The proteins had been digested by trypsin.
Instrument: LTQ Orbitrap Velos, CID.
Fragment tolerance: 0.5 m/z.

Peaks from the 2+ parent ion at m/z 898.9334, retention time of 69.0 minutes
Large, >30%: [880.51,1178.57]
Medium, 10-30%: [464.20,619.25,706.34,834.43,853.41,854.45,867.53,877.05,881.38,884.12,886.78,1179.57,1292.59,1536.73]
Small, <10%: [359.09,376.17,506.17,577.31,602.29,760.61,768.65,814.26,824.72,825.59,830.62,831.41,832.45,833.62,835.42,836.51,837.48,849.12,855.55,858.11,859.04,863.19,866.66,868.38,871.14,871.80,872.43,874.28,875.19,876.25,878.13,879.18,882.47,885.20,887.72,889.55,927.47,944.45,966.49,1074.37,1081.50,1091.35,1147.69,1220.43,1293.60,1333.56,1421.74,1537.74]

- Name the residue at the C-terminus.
  Residue: lysine (K).

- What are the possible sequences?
  FIDENPDLFEITESK (confident)

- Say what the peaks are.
  376.17: b3
464.20: y4
577.31: y5
602.29: b5-17
619.25: b5
706.34: y6
814.26: b7-17
831.41: b7
853.41: y7
854.45: y7 iso1
927.47: b8-17
944.45: b8
966.49: y8
1074.37: b9-17
1081.50: y9
1091.35: b9
1178.57: y10
1179.57: y10 iso1
1220.43: b10
1292.59: y11
1293.60: y11 iso1
1333.56: b11
1421.74: y12
1536.73: y13
1537.74: y13 iso1